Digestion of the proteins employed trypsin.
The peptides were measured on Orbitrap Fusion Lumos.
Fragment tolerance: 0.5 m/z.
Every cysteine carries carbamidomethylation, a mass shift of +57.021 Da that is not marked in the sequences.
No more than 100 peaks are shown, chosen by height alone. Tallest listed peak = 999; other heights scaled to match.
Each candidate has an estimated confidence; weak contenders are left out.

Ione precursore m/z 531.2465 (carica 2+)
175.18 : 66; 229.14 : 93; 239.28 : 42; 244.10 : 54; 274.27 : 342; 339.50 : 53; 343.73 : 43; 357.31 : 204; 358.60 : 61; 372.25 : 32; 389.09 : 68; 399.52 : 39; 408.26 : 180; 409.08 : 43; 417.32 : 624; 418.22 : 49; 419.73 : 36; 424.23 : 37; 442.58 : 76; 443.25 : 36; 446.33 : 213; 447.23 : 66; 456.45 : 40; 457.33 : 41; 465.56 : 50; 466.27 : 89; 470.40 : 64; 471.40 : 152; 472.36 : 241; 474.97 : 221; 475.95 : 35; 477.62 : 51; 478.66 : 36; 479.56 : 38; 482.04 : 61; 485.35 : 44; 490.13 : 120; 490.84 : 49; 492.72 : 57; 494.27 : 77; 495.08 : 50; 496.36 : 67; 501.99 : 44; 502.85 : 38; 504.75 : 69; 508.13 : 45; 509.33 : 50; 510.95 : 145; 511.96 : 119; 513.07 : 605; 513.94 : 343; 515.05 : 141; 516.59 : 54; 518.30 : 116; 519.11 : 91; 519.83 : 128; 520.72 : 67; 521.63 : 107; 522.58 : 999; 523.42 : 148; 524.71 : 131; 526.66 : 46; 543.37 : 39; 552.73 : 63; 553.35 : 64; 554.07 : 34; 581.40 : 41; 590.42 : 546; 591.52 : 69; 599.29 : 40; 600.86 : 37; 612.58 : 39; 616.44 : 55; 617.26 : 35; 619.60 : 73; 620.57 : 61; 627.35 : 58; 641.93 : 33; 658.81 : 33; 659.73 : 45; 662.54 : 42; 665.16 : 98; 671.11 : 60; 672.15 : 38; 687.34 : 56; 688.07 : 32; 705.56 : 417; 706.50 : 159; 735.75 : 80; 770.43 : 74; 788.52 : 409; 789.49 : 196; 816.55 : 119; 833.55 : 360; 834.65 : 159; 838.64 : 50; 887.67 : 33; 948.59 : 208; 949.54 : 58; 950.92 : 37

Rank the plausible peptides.
IDQDGSGDVR
Conf.: near certain

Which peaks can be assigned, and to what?
175.18: y1
229.14: b2
274.27: y2
357.31: b3
417.32: y8(2+)
446.33: y4
447.23: y4 M+1
472.36: b4
474.97: y9(2+)
522.58: precursor-18(2+)
590.42: y6
591.52: y6 M+1
616.44: b6
705.56: y7
706.50: y7 M+1
770.43: b8-18
788.52: b8
789.49: b8 M+1
816.55: y8-17
833.55: y8
834.65: y8 M+1
948.59: y9
949.54: y9 M+1

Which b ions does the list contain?
b2, b3, b4, b6 and b8.

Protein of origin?
NAD(P)-binding domain-containing protein (SELMODRAFT_170290, D8RCQ1), residues 43 to 52 (other genes whose proteins hold it: 1).

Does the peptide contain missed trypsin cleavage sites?
None present.